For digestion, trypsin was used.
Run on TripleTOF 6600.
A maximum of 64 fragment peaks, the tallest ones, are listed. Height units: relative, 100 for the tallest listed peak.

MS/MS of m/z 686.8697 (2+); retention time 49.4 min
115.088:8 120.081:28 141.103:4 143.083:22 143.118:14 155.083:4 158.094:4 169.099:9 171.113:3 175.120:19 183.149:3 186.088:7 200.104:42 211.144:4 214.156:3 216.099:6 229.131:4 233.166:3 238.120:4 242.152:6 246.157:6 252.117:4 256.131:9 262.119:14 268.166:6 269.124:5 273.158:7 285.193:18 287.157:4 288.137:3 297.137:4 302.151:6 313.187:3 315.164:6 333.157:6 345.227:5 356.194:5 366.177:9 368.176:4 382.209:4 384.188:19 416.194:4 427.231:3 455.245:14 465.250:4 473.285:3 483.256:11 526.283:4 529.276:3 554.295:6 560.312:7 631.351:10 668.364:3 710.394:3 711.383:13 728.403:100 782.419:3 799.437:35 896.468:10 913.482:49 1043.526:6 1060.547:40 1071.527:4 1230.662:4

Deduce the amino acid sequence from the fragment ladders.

The precursor appears at m/z 686.8697 with charge 2+; its neutral mass is 1371.725 Da.

Start at 19.018 (water plus a proton) and follow the y series from the C-terminus:
y1 175.120: +156.102 = R
y2 246.157: +71.037 = A
y3 345.227: +99.070 = V
y4 473.285: +128.058 = Q
y5 560.312: +87.027 = S
y6 631.351: +71.039 = A
y7 728.403: +97.052 = P
y8 799.437: +71.034 = A
y9 913.482: +114.045 = N
y10 1060.547: +147.065 = F
y12 1230.662: +170.115 = a gap (could be A + V, or G + L/I, in either order)
How far from the last y ion to MH+? 142.07 = a gap consistent with A + A

The b-ion series, read from the N-terminus, with a start of 1.007 (one proton):
b2 143.083: +142.076 = a gap consistent with A + A
b3 200.104: +57.021 = G
b4 313.187: +113.083 = L/I

Sequence with mass gaps: [142.076 Da]GLFNAPASQVAR. L stands for leucine or isoleucine, which have the same mass.

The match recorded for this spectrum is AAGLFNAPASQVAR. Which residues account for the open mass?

142.076 = AA (calculated 142.074)
Peptide mass: 1371.726 Da (calculated).

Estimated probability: 99%
Assignments:
y(1) +R	175.120
y(2) +A	246.157
y(3) +V	345.227
y(4) +Q	473.285
y(5) +S	560.312
y(6) +A	631.351
y(7) +P	728.403
y(8) +A	799.437
y(9) +N	913.482
y(10) +F	1060.547
y(12) +GL	1230.662
b(2) +AA	143.083
b(3) +G	200.104
b(4) +L	313.187
y(1)-NH3	158.094
y(2)-NH3	229.131
y(7)-H2O	710.394
y(7)-NH3	711.383
y(7)-NH3²⁺	356.194
y(8)-NH3	782.419
y(9)-NH3	896.468
y(10)-NH3	1043.526
a(2)	115.088
a(4)	285.193
int(AP-CO)	141.103
int(GL-CO)	143.118
int(AP)	169.099
int(GL)	171.113
int(NA)	186.088
int(SQ)	216.099
int(PAS-H2O)	238.120
int(AGL)	242.152
int(PAS)	256.131
int(FN)	262.119
int(FNA)	333.157
int(PASQ)	384.188
int(PASQV)	483.256
int(PASQVA)	554.295
Imm-F	120.081